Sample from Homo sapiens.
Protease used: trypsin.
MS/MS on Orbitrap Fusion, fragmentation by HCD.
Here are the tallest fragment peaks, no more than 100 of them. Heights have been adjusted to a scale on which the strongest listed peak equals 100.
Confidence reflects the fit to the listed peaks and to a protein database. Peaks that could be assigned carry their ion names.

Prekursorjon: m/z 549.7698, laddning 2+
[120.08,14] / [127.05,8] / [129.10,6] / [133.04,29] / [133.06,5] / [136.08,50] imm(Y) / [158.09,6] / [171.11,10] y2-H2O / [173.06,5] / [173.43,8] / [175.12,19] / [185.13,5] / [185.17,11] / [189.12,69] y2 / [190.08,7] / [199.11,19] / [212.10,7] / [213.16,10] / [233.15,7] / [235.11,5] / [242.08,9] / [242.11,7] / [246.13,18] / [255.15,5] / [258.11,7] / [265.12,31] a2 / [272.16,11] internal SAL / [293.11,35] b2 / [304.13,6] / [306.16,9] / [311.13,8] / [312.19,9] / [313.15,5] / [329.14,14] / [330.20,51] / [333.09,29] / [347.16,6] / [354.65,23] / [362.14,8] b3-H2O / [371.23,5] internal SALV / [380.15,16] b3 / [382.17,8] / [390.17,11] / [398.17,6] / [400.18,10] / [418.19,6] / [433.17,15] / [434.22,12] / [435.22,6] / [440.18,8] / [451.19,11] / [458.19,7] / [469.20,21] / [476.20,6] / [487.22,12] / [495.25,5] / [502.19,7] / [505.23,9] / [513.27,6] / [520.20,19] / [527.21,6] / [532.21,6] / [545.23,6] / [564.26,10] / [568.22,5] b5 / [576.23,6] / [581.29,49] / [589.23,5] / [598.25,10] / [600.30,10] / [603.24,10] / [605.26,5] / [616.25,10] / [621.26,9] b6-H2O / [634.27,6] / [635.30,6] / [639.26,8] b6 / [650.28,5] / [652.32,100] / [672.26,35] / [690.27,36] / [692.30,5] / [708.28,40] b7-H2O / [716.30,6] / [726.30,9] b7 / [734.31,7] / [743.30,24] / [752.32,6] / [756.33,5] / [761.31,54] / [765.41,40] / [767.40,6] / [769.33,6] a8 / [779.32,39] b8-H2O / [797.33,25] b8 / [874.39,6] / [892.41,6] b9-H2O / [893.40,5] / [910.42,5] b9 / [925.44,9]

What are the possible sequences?
YESSTASALVA
Confidence: secure, 99%
Runners-up: none close
Probable second peptide in the scan: GDC[Carbamidomethyl]LAFQMR (2+), giving 173.06 b2, 175.12 y1, 306.16 y2, 333.09 b3, 581.29 y4, 652.32 y5, 765.41 y6, 925.44 y7